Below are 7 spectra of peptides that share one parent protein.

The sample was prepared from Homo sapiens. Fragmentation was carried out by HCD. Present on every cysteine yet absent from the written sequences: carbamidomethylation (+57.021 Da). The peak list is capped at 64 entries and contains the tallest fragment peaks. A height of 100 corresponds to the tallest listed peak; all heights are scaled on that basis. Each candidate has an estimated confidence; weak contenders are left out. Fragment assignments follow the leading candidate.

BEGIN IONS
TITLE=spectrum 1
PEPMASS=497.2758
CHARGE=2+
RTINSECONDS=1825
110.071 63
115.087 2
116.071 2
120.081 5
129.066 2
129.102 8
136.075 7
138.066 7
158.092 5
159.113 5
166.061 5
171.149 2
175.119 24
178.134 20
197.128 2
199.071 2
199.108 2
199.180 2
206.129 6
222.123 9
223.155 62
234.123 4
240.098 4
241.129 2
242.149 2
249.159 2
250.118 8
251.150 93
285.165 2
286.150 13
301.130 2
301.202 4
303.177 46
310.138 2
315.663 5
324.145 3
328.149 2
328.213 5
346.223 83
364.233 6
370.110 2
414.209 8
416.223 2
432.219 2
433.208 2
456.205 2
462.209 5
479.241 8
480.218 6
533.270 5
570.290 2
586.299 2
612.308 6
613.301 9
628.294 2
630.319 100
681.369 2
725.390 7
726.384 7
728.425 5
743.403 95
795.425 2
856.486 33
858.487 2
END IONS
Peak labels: 175.119: y1 +R | 303.177: y2 +Q | 432.219: y3 +E | 533.270: y4 +T | 630.319: y5 +P | 315.663: y5^2 | 743.403: y6 +L | 856.486: y7 +L | 251.150: b2 +HL | 364.233: b3 +L | 158.092: y1-NH3 | 285.165: y2-H2O | 286.150: y2-NH3 | 414.209: y3-H2O | 612.308: y5-H2O | 725.390: y6-H2O | 726.384: y6-NH3 | 346.223: b3-H2O | 223.155: a2 | 199.108: int(PT) | 310.138: int(PTE-H2O) | 328.149: int(PTE) | 456.205: int(PTEQ) | 110.071: immonium H
Best match: HLLPTEQR
Match confidence: 99%
Not ruled out: -

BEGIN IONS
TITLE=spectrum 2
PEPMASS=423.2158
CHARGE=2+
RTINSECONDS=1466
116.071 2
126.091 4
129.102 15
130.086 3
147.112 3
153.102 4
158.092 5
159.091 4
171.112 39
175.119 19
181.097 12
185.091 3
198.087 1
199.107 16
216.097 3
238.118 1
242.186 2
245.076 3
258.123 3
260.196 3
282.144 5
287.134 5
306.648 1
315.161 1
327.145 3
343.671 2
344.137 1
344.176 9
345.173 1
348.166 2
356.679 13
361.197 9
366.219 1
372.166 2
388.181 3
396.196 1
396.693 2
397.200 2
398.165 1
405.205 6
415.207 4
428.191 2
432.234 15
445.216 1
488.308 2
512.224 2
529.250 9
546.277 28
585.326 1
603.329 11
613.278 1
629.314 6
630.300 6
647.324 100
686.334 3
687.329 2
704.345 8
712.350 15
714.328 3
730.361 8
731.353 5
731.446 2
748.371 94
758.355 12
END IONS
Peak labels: 175.119: y1 +R | 361.197: y2 +W | 432.234: y3 +A | 546.277: y4 +N | 647.324: y5 +T | 748.371: y6 +T | 199.107: b2 +PT | 158.092: y1-NH3 | 415.207: y3-NH3 | 529.250: y4-NH3 | 629.314: y5-H2O | 630.300: y5-NH3 | 315.161: y5-H2O^2 | 730.361: y6-H2O | 181.097: b2-H2O | 282.144: b3-H2O | 171.112: a2 | 198.087: int(TN-H2O) | 216.097: int(TN) | 258.123: int(AW) | 287.134: int(TNA) | 372.166: int(NAW) | 388.181: int(TTNA) | 159.091: immonium W
Best match: PTTNAWR
Match confidence: 99%
Not ruled out: -

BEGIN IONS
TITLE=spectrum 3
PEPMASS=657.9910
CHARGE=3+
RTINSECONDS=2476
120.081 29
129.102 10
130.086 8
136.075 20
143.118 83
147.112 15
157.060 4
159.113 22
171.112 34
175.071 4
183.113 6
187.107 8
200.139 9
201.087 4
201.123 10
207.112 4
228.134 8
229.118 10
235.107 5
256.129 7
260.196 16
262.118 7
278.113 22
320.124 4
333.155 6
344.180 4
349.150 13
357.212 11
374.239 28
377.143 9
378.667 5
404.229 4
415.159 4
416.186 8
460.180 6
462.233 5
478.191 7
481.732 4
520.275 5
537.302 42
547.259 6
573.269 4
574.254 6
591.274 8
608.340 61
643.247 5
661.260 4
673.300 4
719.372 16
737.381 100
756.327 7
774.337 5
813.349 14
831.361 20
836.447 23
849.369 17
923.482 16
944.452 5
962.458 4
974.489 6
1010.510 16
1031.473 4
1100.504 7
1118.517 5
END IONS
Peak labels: 147.112: y1 +K | 260.196: y2 +I | 374.239: y3 +N | 537.302: y4 +Y | 608.340: y5 +A | 737.381: y6 +E | 836.447: y7 +V | 923.482: y8 +S | 1010.510: y9 +S | 171.112: b2 +AV | 228.134: b3 +G | 849.369: b10 | 962.458: b11 +L | 129.102: y1-H2O | 130.086: y1-NH3 | 357.212: y3-NH3 | 520.275: y4-NH3 | 719.372: y6-H2O | 774.337: b9-H2O | 831.361: b10-H2O | 944.452: b11-H2O | 1031.473: b12-H2O | 1118.517: b13-H2O | 143.118: a2 | 200.139: a3 | 157.060: int(SS-H2O) | 159.113: int(SV-CO) | 175.071: int(SS) | 183.113: int(LS-H2O) | 187.107: int(SV) | 201.087: int(EA) | 201.123: int(LS) | 207.112: int(AY-CO) | 229.118: int(VE) | 235.107: int(AY) | 262.118: int(GGF) | 278.113: int(YN) | 320.124: int(GFD) | 349.150: int(AYN) | 377.143: int(GGFD) | 462.233: int(AYNI) | 478.191: int(EAYN) | 120.081: immonium F | 136.075: immonium Y
Best match: AVGGFDGSTGLSSVEAYNIK
Match confidence: 99%
Not ruled out: -

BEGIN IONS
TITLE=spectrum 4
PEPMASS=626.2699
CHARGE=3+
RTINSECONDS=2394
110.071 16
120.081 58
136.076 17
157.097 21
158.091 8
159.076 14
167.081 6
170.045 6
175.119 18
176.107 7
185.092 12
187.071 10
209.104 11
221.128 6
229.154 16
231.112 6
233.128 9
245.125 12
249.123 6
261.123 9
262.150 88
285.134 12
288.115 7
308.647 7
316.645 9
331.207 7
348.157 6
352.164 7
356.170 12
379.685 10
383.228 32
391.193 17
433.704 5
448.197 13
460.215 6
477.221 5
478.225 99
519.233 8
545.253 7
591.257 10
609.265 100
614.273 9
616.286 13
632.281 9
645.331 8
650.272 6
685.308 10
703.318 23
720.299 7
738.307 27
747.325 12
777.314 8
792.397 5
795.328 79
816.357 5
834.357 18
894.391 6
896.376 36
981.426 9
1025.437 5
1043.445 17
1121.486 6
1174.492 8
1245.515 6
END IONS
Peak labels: 175.119: y1 +R | 262.150: y2 +S | 391.193: y3 +E | 478.225: y4 +S | 609.265: y5 +M | 738.307: y6 +E | 795.328: y7 +G | 896.376: y8 +T | 1043.445: y9 +F | 1174.492: y10 +M | 1245.515: y11 +A | 185.092: b2 +SP | 348.157: b3 +Y | 632.281: b5 +FH | 316.645: b5^2 | 703.318: b6 +A | 352.164: b6^2 | 834.357: b7 +M | 981.426: b8 +F | 158.091: y1-NH3 | 245.125: y2-NH3 | 460.215: y4-H2O | 591.257: y5-H2O | 720.299: y6-H2O | 777.314: y7-H2O | 1025.437: y9-H2O | 167.081: b2-H2O | 614.273: b5-H2O | 685.308: b6-H2O | 1121.486: b10-H2O | 157.097: a2 | 159.076: int(TG) | 187.071: int(GE) | 209.104: int(HA) | 221.128: int(FT-CO) | 231.112: int(FT-H2O) | 233.128: int(PY-CO) | 249.123: int(FT) | 261.123: int(PY) | 285.134: int(FH) | 356.170: int(FHA) | 448.197: int(YFH) | 519.233: int(YFHA) | 545.253: int(PYFH) | 616.286: int(PYFHA) | 747.325: int(PYFHAM) | 110.071: immonium H | 120.081: immonium F | 136.076: immonium Y
Best match: SPYFHAMFTGEMSESR
Match confidence: 99%
Not ruled out: -

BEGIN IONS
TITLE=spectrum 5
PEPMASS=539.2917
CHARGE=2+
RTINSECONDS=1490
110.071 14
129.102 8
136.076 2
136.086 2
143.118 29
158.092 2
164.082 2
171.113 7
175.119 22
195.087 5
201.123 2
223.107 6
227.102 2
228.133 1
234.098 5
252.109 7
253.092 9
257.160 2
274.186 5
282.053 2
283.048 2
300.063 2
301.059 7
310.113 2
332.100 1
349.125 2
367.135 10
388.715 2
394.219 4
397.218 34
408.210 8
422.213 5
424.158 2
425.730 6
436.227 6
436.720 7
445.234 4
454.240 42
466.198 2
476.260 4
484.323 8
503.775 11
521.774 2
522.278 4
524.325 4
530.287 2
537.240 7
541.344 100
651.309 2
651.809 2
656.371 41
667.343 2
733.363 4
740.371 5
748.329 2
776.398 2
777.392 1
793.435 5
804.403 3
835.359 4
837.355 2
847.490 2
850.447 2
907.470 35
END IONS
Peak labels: 175.119: y1 +R | 274.186: y2 +V | 484.323: y4 +PL | 541.344: y5 +G | 656.371: y6 +D | 793.435: y7 +H | 397.218: y7^2 | 850.447: y8 +G | 425.730: y8^2 | 907.470: y9 +G | 454.240: y9^2 | 503.775: y10^2 +V | 171.113: b2 +AV | 228.133: b3 +G | 422.213: b5 +GH | 537.240: b6 +D | 804.403: b9 +GPL | 158.092: y1-NH3 | 257.160: y2-NH3 | 776.398: y7-NH3 | 445.234: y9-H2O^2 | 143.118: a2 | 394.219: a5 | 530.287: prec-H2O^2 | 195.087: int(GH) | 252.109: int(GGH) | 253.092: int(HD) | 310.113: int(GHD) | 367.135: int(GGHD) | 110.071: immonium H
Best match: AVGGHDGPLVR
Match confidence: 99%
Not ruled out: -

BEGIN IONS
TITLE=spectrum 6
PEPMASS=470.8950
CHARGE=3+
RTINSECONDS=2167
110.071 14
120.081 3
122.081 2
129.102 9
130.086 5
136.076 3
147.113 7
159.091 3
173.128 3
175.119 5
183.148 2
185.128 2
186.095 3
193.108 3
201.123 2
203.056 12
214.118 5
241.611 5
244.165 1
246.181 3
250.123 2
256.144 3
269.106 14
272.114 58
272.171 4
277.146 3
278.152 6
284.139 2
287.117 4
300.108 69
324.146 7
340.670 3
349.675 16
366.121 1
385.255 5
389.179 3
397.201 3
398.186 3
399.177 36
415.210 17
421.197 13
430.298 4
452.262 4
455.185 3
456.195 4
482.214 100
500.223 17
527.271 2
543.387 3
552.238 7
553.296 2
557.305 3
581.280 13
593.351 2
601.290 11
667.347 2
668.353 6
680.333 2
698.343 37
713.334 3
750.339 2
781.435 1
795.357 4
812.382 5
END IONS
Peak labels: 147.113: y1 +K | 278.152: y2 +M | 415.210: y3 +H | 601.290: y4 +W | 698.343: y5 +P | 349.675: y5^2 | 812.382: y6 +N | 500.223: b4 | 713.334: b6 +VN | 129.102: y1-H2O | 130.086: y1-NH3 | 397.201: y3-H2O | 398.186: y3-NH3 | 795.357: y6-NH3 | 482.214: b4-H2O | 581.280: b5-H2O | 173.128: int(VT-CO) | 201.123: int(VT) | 214.118: int(VN) | 256.144: int(PW-CO) | 269.106: int(HM) | 284.139: int(PW) | 324.146: int(WH) | 421.197: int(PWH) | 455.185: int(WHM) | 552.238: int(PWHM) | 110.071: immonium H | 159.091: immonium W
Best match: (+42.01)-CPVTVNPWHMK
Match confidence: 90%
Not ruled out: -

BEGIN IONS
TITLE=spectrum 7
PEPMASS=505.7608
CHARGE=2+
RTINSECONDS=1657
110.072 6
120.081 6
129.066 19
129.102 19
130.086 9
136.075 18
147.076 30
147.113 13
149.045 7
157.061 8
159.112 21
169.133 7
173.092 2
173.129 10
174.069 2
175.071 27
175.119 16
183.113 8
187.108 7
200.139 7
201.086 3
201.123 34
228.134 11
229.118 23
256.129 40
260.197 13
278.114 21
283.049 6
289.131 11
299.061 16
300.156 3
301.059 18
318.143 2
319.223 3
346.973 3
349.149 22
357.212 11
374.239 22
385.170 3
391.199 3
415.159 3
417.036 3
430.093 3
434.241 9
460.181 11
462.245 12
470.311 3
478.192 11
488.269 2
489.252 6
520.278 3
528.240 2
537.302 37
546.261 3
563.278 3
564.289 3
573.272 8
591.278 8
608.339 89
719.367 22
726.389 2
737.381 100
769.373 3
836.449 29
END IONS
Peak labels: 147.113: y1 +K | 260.197: y2 +I | 374.239: y3 +N | 537.302: y4 +Y | 608.339: y5 +A | 737.381: y6 +E | 836.449: y7 +V | 462.245: y8^2 +S | 175.071: b2 +SS | 129.102: y1-H2O | 130.086: y1-NH3 | 357.212: y3-NH3 | 520.278: y4-NH3 | 719.367: y6-H2O | 157.061: b2-H2O | 256.129: b3-H2O | 385.170: b4-H2O | 147.076: a2 | 159.112: int(SV-CO) | 173.092: int(EA-CO) | 187.108: int(SV) | 200.139: int(NI-CO) | 201.086: int(EA) | 201.123: int(VE-CO) | 228.134: int(NI) | 229.118: int(VE) | 278.114: int(YN) | 300.156: int(VEA) | 349.149: int(AYN) | 391.199: int(YNI) | 478.192: int(EAYN) | 136.075: immonium Y
Best match: SSVEAYNIK
Match confidence: 99%
Not ruled out: -

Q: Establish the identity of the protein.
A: Kelch-like protein 2 (KLHL2, O95198).

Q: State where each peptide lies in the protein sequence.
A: CPVTVNPWHMK (30-40), SPYFHAMFTGEMSESR (78-93), HLLPTEQR (282-289), AVGGFDGSTGLSSVEAYNIK (404-423), SSVEAYNIK (415-423), AVGGHDGPLVR (500-510), PTTNAWR (518-524).

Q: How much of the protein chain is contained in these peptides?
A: Together they cover 73 out of 593 residues (12%).